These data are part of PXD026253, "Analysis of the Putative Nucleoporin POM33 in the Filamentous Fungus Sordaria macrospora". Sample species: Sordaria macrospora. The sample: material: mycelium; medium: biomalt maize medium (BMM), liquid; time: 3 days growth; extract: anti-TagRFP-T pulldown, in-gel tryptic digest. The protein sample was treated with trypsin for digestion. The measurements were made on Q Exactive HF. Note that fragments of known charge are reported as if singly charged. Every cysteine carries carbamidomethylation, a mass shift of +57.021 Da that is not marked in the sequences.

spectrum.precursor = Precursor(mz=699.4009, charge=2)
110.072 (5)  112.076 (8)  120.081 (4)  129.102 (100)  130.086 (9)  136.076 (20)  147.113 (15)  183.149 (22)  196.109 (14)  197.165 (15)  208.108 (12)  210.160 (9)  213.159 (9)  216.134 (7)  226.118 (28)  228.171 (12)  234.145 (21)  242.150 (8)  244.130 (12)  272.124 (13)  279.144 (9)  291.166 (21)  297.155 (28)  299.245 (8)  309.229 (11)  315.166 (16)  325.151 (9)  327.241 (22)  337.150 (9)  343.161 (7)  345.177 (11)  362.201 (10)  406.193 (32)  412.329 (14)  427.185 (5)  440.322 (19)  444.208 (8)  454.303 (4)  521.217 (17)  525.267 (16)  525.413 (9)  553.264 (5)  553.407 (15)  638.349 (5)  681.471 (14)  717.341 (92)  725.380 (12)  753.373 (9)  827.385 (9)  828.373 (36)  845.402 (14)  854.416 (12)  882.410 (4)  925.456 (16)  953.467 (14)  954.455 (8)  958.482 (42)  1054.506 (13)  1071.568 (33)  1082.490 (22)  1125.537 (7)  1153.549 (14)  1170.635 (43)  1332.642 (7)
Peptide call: KVVIIQPVDN[+0.9840]GSK
Conf.: 0.99
Chemical formula: C62H108N16O20
Mass error: -3.8 ppm
Intensity explained: 63%
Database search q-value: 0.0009
Species: Sordaria macrospora
Order not fixed by the main ion series: K1-V2, P7-V8
Interpreted peaks: 129.102: y1-H2O, 130.086: y1-NH3, 147.113: y1, 210.160: b2-H2O, 213.159: VI internal, 216.134: y2-H2O, 226.118: QP internal, 228.171: b2, 234.145: y2, 242.150: IQ internal, 291.166: y3, 299.245: a3, 309.229: b3-H2O, 327.241: b3, 406.193: y4, 412.329: a4, 427.185: PVDN[+0.9840] internal, 440.322: b4, 454.303: VIIQ internal, 521.217: y5, 525.413: a5, 553.407: b5, 681.471: b6, 717.341: y7, 827.385: y8-H2O, 828.373: y8-NH3, 845.402: y8, 958.482: y9, 1071.568: y10, 1170.635: y11